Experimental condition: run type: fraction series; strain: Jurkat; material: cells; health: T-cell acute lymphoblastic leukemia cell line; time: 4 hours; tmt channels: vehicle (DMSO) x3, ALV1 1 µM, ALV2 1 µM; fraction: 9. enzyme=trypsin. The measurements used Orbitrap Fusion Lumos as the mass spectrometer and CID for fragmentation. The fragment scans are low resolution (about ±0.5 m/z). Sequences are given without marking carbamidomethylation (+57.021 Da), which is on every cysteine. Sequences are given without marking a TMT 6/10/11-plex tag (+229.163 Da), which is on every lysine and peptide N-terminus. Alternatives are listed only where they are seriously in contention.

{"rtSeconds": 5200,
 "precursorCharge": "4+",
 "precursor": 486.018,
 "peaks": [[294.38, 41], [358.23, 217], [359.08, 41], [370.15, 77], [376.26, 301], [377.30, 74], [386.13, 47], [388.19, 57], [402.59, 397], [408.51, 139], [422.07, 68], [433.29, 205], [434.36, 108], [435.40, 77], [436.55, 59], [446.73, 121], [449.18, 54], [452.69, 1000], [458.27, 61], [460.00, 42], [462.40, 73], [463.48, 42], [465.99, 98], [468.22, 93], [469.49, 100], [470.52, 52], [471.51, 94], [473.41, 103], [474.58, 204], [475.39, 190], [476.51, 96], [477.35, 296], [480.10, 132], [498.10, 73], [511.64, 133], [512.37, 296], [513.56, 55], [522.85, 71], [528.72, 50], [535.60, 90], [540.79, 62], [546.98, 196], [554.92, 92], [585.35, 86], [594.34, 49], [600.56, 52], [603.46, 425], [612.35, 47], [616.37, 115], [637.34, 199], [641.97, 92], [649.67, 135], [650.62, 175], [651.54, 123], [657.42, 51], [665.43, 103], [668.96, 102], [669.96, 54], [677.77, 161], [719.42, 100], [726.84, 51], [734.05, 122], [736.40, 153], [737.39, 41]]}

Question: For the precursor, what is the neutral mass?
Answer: 1940.043 Da, calculated as (m/z − 1.00728) × 4.

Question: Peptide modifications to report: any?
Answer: No.

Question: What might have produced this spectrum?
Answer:
  EMFVPHVMEHVK	firm

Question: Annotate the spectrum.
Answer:
* 603.46 = y8++
* 402.59 = y8+++
* 376.26 = y1
* 358.23 = y1-H2O
* 637.34 = b3
* 736.40 = b4
* 734.05 = b10++
* 665.43 = b9++
* 554.92 = y7++
* 535.60 = b7++
* 377.30 = y1 13C
* 612.35 = y3
* 737.39 = b4 13C

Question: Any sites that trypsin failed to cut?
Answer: Zero.

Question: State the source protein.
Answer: Zinc finger protein Rlf (RLF, Q13129), residues 595 to 606.

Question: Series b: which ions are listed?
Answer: b3, b4, b7, b9 and b10.